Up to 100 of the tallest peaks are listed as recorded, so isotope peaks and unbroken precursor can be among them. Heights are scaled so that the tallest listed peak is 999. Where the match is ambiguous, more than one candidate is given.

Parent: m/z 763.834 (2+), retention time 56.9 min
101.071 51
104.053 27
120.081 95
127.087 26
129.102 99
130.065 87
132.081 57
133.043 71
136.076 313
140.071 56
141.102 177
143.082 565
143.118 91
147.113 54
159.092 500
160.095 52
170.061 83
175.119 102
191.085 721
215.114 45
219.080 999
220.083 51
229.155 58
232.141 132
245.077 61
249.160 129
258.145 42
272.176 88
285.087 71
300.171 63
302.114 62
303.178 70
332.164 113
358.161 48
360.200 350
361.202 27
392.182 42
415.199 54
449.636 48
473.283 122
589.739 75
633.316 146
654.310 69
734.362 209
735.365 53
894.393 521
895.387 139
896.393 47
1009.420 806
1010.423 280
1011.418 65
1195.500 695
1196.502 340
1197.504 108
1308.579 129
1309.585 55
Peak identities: {"175.119": "y1", "232.141": "y2", "303.178": "y3", "360.200": "y4", "473.283": "y5", "633.316": "y6", "734.362": "y7", "894.393": "y8", "1009.420": "y9", "1195.500": "y10", "1308.579": "y11", "219.080": "b2", "332.164": "b3", "215.114": "y2-NH3", "589.739": "y10-NH3^2", "191.085": "a2", "272.176": "IW-CO internal", "300.171": "IW internal", "302.114": "WD internal", "415.199": "IWD internal", "104.053": "immonium M", "133.043": "immonium C(cam)", "159.092": "immonium W", "160.095": "immonium W isotope", "220.083": "b2 isotope", "361.202": "y4 isotope", "735.365": "y7 isotope", "1010.423": "y9 isotope", "1011.418": "y9 2nd isotope", "1196.502": "y10 isotope", "1197.504": "y10 2nd isotope", "1309.585": "y11 isotope"}
Proposed peptide: SMIWDC[Carbamidomethyl]TC[Carbamidomethyl]IGAGR (almost certain, 99%)
Calculated monoisotopic mass: 1525.6476 Da; Protein's organism: Equus caballus; Order not fixed by the main ion series: S1-M2

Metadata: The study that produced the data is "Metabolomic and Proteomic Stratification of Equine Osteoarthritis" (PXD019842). Derived from Equus caballus. Sample conditions: material: synovial fluid; extract: ProteoMiner depleted. Proteolysis: trypsin. Note that the instrument was Q Exactive.